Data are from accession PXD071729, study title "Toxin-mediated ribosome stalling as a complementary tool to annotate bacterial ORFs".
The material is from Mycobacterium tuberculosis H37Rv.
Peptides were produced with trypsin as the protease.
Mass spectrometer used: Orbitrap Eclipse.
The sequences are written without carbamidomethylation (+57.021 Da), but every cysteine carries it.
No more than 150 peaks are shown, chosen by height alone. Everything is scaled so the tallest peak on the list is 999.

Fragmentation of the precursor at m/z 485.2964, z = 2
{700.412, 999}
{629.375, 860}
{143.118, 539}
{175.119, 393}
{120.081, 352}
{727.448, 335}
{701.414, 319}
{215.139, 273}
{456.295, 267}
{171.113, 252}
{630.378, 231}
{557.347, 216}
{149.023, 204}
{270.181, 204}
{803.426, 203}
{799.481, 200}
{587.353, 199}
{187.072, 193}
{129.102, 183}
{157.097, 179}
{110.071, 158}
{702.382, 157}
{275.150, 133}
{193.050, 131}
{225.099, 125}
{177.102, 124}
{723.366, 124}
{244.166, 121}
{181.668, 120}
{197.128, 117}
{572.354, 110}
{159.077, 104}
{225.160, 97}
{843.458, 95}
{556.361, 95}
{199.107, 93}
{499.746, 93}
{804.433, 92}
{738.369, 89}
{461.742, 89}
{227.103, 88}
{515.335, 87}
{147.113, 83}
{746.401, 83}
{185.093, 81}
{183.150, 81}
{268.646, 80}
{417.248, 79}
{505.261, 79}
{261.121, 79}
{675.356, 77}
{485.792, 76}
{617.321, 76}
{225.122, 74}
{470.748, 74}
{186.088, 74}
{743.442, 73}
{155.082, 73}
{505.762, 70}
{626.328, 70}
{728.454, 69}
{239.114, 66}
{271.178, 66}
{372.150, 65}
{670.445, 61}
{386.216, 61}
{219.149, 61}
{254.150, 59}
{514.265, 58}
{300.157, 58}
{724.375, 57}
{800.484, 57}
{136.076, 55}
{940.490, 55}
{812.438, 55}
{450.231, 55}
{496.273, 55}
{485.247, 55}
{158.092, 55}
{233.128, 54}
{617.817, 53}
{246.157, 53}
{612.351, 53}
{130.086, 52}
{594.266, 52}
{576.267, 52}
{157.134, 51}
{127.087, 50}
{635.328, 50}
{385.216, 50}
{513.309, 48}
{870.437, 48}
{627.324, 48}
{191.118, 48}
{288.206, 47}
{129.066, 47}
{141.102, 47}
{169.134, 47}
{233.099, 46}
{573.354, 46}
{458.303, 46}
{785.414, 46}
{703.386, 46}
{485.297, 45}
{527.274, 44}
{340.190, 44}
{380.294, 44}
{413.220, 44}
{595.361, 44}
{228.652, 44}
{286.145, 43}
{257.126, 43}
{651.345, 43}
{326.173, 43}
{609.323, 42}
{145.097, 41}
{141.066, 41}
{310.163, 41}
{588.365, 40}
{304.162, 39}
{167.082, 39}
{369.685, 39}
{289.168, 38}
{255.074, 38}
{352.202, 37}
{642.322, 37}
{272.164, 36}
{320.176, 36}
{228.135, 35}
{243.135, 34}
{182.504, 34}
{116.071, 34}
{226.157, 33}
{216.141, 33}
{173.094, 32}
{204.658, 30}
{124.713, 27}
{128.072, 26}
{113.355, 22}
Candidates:
1. GLVAGGGGLLR (confidence 99%)
Formula: C42H76N14O12
Precursor mass error: +1.6 ppm
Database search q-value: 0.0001
Protein: Enoyl-CoA hydratase EchA19 (echA1, P96404)
Organism: Mycobacterium tuberculosis
Residues the ladder does not order: G1-L2, G8-L9
Matched peaks: 700.412 y8, 629.375 y7, 143.118 a2, 175.119 y1, 701.414 y8 isotope, 171.113 b2, 630.378 y7 isotope, 270.181 b3, 799.481 y9, 572.354 y6, 515.335 y5, 186.088 int(AGG), 271.178 y2-NH3, 800.484 y9 isotope, 158.092 y1-NH3, 612.351 y7-NH3, 288.206 y2, 573.354 y6 isotope, 458.303 y4, 485.297 parent^2+, 228.135 int(VAG)
Probably co-isolated: SPELSHTDGLIER (3+), giving 185.093 b2, 304.162 y2, 417.248 y3, 587.353 y5, 702.382 y6, 803.426 y7, 940.490 y8